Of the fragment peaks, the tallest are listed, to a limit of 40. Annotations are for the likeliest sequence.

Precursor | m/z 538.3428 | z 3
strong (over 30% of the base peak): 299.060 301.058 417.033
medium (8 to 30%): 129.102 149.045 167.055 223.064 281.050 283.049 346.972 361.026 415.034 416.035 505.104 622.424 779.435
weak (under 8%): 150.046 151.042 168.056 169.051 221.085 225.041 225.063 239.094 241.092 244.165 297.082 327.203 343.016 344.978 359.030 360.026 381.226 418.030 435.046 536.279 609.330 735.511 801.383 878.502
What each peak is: y2 +PK 244.165, y3 +H 381.226, y5 +LD 609.330, y7 +GL 779.435, y8 +V 878.502, b6 622.424, b7 +L 735.511, y1-H2O 129.102
What it could be:
- LKGIPILVGLLDHPK, probable, 90%
Modified residues: none | Elemental formula: C77H133N19O18 | Calculated mass: 1612.0076 Da | Share of listed intensity explained: 9% | Bonds covered: 6 of 14 | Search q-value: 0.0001 | Precursor neutral mass: 1612.007 Da | Stretches of unproven order: L1-I6, G9-L10, L11-D12, P14-K15

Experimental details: organism=Mus musculus. NP40 lysis; anti-ARAF immunoprecipitation with protein-A magnetic beads; on-bead trypsin/LysC digestion; C18 StageTip desalting; nanoLC on a 50 cm C18 column; Q Exactive HF-X, data-dependent top-20 HCD, label-free. The sample: strain: NRAS-mutated mouse melanoma cells; material: cultured melanoma cells; medium: HAM F-12 with 10% fetal bovine serum; extract: anti-ARAF immunoprecipitation, on-bead tryptic digest. Protease: trypsin. Acquisition: HCD on Q Exactive HF-X.